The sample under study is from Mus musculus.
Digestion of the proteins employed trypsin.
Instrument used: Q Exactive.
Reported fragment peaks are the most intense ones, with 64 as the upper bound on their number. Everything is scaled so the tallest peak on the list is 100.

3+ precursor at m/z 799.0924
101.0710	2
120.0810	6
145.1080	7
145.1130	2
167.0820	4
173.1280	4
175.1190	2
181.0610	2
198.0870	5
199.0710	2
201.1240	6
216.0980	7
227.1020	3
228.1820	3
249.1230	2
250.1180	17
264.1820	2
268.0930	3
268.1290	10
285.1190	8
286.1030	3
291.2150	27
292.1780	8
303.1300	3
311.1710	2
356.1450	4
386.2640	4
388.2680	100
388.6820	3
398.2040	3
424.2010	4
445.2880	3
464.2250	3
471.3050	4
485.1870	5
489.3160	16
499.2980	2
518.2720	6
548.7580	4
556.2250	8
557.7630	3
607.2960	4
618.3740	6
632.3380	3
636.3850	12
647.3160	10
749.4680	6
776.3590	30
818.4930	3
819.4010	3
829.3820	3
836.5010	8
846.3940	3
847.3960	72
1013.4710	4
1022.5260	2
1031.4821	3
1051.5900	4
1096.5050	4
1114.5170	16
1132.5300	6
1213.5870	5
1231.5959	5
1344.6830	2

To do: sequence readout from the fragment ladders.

Precursor at m/z 799.0924 and 3+, hence neutral mass 2394.255 Da.

y ions: C-terminus first, starting mass water plus a proton (19.018):
y1 291.2150: +272.1972 = K(+144.10)
y2 388.2680: +97.0530 = P
y3 489.3160: +101.0480 = T
y4 636.3850: +147.0690 = F
y5 749.4680: +113.0830 = L/I
y6 836.5010: +87.0330 = S
y8 1051.5900: +215.0890 = a mass that would fit N + T, or Q + S
MH+ exceeds the last y ion by 1343.67, corresponding to an unassigned stretch

We read the b series from the N-terminus, starting from a proton (1.007):
b1 292.1780: +291.1707 = F with the terminal +144.10
b3 518.2720: +226.0940 = a mass that would fit E + P
b4 647.3160: +129.0440 = E
b5 776.3590: +129.0430 = E
b6 847.3960: +71.0370 = A
b8 1031.4821: +184.0861 = a mass that would fit P + S
b9 1132.5300: +101.0479 = T
b10 1231.5959: +99.0659 = V
b11 1344.6830: +113.0871 = L/I

The steps fix [iTRAQ4plex]-F[226.0940]EEA[184.0861]TVL[215.0890]SLFTPK[iTRAQ4plex], where a mass stands for residues that they leave open. Mass does not tell L from I, so L stands for either.

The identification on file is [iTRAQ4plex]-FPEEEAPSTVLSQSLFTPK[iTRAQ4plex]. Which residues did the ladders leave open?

PE accounts for the 226.0940 gap (calc. 226.095).
PS accounts for the 184.0861 gap (calc. 184.085).
SQ accounts for the 215.0890 gap (calc. 215.091).
Its calculated mass is 2394.256 Da, and the precursor gives 2394.255.

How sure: 0.99
Assigned peaks: {"immonium Q": 101.07, "immonium F": 120.08, "whole tag": 145.11, "TV-28 internal": 173.13, "SQ-18 internal": 198.09, "TV internal": 201.12, "SQ internal": 216.10, "PE internal": 227.10, "FT internal": 249.12, "a1": 264.18, "SQS-18 internal": 285.12, "y1": 291.22, "b1": 292.18, "SQS internal": 303.13, "PEE internal": 356.15, "y2": 388.27, "y3-18": 471.31, "PEEE internal": 485.19, "y3": 489.32, "b3": 518.27, "PEEEA internal": 556.23, "y4-18": 618.37, "y4": 636.39, "b4": 647.32, "y5": 749.47, "b5": 776.36, "y6-18": 818.49, "a6": 819.40, "b6-18": 829.38, "y6": 836.50, "b6": 847.40, "b8-18": 1013.47, "b8": 1031.48, "y8": 1051.59, "b9-18": 1114.52, "b9": 1132.53, "b10-18": 1213.59, "b10": 1231.60, "b11": 1344.68}